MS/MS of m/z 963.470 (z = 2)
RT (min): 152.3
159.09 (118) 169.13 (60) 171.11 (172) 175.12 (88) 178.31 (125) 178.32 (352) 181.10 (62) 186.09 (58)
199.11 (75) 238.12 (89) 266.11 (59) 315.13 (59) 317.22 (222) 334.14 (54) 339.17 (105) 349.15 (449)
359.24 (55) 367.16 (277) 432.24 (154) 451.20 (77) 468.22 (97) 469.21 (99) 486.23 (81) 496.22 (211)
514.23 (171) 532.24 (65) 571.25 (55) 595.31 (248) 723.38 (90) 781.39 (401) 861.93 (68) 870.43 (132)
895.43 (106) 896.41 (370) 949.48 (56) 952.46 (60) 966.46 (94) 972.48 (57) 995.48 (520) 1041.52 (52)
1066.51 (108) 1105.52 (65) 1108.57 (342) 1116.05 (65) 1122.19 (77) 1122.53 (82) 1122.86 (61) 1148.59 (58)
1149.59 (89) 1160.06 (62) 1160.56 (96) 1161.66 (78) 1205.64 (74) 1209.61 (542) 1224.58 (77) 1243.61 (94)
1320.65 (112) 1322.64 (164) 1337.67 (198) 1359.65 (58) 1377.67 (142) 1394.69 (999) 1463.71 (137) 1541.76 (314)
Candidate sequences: {"EGPTFGQTIVDWYDGLK": "99%"}
Share of listed intensity explained: 60%
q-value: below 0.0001
Stretches of unproven order: E1-G2, P3-T4, G15-K17
Labelled peaks:
317.22	y3
432.24	y4
595.31	y5
781.39	y6
896.41	y7
995.48	y8
1108.57	y9
1209.61	y10
1337.67	y11
1394.69	y12
1541.76	y13
870.43	y15(2+)
532.24	b5
1320.65	y11-NH3
1377.67	y12-NH3
861.93	y15-NH3(2+)
266.11	b3-H2O
367.16	b4-H2O
514.23	b5-H2O
571.25	b6-H2O
171.11	int(GL)
181.10	int(PT-H2O)
186.09	int(GQ)
199.11	int(PT)
159.09	immonium W

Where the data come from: Conditions of this sample: organism: Homo sapiens; method: Orbitrap Fusion Lumos, trypsin digest, EThcD. Protein cleavage by trypsin. Fragmentation used: HCD.